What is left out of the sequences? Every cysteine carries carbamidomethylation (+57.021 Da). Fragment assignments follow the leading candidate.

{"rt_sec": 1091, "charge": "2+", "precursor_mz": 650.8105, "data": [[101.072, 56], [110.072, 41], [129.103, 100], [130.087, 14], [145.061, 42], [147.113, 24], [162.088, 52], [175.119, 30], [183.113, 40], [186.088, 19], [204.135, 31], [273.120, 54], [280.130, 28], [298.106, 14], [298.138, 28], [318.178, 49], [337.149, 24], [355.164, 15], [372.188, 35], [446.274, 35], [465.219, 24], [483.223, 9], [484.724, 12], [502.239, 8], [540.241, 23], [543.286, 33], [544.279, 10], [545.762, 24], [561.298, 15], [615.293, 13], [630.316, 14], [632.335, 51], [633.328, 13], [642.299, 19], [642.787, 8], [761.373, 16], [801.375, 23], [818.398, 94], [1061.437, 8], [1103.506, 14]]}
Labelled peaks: 147.113 = y1 | 204.135 = y2 | 318.178 = y3 | 446.274 = y4 | 561.298 = y5 | 632.335 = y6 | 761.373 = y7 | 818.398 = y8 | 502.239 = y10²⁺ | 545.762 = y11²⁺ | 298.138 = b3 | 355.164 = b4 | 483.223 = b5 | 540.241 = b6 | 129.103 = y1-H2O | 130.087 = y1-NH3 | 543.286 = y5-H2O | 544.279 = y5-NH3 | 372.188 = y7-H2O²⁺ | 801.375 = y8-NH3 | 465.219 = y9-NH3²⁺ | 280.130 = b3-H2O | 337.149 = b4-H2O | 183.113 = a2 | 642.299 = precursor-NH3²⁺ | 145.061 = internal-SG | 186.088 = internal-GQ | 273.120 = internal-SGQ | 101.072 = immonium Q
Plausible peptides:
1. [-17.0265]-QVSGQGEADKNGK - near certain
Chemical formula: C52H85N17O22; Precursor mass error: +0.7 ppm; Share of listed intensity explained: 81%; Cleavages seen: 11 of 12; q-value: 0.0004; Source protein: CS domain-containing protein (LMXM_28_2170, E9B038); Residues: 141-153; Taxon: Leishmania mexicana; Observed mass: 1299.606 Da

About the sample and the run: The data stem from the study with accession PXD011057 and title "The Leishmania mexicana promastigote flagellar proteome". The origin of the sample is Leishmania mexicana MHOM/GT/2001/U1103. Recorded for this sample: run type: fraction series; time: promastigote stage; material: deflagellated cell bodies; extract: detergent-soluble (1% octylglucoside supernatant); fraction: gel slice 3. Protein digestion was performed with trypsin. Measured on Q Exactive.